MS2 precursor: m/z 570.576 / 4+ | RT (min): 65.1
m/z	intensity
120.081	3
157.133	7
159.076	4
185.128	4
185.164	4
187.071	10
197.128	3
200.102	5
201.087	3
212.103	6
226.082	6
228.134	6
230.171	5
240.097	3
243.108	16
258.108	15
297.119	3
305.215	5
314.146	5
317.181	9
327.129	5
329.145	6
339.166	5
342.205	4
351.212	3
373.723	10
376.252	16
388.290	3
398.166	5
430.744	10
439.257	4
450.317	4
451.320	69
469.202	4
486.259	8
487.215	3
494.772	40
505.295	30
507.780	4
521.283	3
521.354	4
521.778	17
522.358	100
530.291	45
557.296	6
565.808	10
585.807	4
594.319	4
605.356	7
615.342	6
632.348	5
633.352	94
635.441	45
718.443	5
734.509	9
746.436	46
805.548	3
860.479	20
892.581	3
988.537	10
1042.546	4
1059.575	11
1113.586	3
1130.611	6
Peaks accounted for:
- y1, 451.320
- y2, 522.358
- y3, 635.441
- y4, 734.509
- y5, 805.548
- y6, 892.581
- b1, 376.252
- b2, 505.295
- b3, 633.352
- b4, 746.436
- b5, 860.479
- b6, 988.537
- b7, 1059.575
- b8, 1130.611
- b3-H2O, 615.342
- b7-NH3, 1042.546
- b8-NH3, 1113.586
- a3, 605.356
- a4, 718.443
- int(LA-CO), 157.133
- int(AS), 159.076
- int(LA), 185.128
- int(GE), 187.071
- int(QA), 200.102
- int(EA), 201.087
- int(IN), 228.134
- int(EQ-H2O), 240.097
- int(NQ), 243.108
- int(EQ), 258.108
- int(NQA), 314.146
- int(AAGE), 329.145
- whole tag, 305.215
Top hit: (tmtpro)-AEQINQAAGEASAVLAK(tmtpro) [almost certain]
Formula: C86[13C]14H169N23[15N]4O32
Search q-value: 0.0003
Protein match: Stomatin-like protein 2, mitochondrial (STOML2, Q9UJZ1)
Taxon: Homo sapiens

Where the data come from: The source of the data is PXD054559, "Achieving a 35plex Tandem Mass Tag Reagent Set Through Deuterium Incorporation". The sample was sourced from Homo sapiens. The sample: material: cells. The proteins were cleaved with trypsin. The spectra were recorded with HCD fragmentation.